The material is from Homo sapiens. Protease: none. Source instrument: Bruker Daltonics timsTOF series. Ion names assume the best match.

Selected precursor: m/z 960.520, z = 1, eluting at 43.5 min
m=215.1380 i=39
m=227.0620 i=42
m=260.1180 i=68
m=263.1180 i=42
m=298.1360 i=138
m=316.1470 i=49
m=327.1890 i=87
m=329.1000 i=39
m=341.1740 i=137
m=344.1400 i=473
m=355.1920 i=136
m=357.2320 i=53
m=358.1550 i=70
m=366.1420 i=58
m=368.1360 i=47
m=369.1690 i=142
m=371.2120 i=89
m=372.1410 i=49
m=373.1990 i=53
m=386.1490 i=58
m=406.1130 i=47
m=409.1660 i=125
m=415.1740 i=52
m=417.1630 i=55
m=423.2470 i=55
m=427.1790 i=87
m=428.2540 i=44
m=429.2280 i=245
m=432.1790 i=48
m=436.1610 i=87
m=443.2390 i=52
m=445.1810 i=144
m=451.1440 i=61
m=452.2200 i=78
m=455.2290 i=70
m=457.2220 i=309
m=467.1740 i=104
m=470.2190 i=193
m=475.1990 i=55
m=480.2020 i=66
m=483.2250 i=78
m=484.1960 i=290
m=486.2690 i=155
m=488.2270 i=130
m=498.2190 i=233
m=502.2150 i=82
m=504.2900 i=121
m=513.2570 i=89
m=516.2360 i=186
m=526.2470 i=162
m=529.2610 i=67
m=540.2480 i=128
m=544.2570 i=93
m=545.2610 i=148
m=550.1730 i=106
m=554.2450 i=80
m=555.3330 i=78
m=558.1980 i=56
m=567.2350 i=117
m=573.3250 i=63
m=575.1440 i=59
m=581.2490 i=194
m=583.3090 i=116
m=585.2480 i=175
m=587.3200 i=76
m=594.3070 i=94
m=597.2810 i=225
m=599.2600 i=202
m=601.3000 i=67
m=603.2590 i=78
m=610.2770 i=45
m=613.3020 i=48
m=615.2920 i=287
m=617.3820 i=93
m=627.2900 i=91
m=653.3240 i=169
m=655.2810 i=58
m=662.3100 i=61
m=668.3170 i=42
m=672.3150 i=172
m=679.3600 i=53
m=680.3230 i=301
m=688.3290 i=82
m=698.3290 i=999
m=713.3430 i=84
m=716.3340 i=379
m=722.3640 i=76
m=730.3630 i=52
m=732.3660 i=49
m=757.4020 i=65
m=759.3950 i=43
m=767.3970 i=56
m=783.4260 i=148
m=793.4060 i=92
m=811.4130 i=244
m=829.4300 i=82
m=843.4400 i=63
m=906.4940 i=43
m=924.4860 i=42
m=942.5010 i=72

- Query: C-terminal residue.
  Residue: leucine or isoleucine (L/I).

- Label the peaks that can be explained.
  y5 (504.29) | y6 +L (617.38) | b3 +VED (344.14) | b4 +L (457.22) | b5 +S (544.26) | b6 +A (615.29) | b7 +T (716.33) | b8 +L (829.43) | y8-H2O (843.44) | b5-H2O (526.25) | b6-H2O (597.28) | b7-H2O (698.33) | b8-H2O (811.41) | a3 (316.15) | a4 (429.23) | precursor-H2O (942.50) | int. SAT (260.12) | int. EDL (358.16) | int. LSAT (373.20) | int. EDLS (445.18)

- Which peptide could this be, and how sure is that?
  VEDLSATLL
Probability: 99%
Close rivals: -

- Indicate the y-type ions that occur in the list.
  y5 and y6.

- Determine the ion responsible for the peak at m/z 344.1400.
  That's b3 at m/z 344.1400, in other words the first 3 residues (VED), charge 1+.

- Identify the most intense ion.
  Peak at m/z 698.3290, assigned b7-H2O: the first 7 residues (VEDLSAT), charge 1+ after loss of water.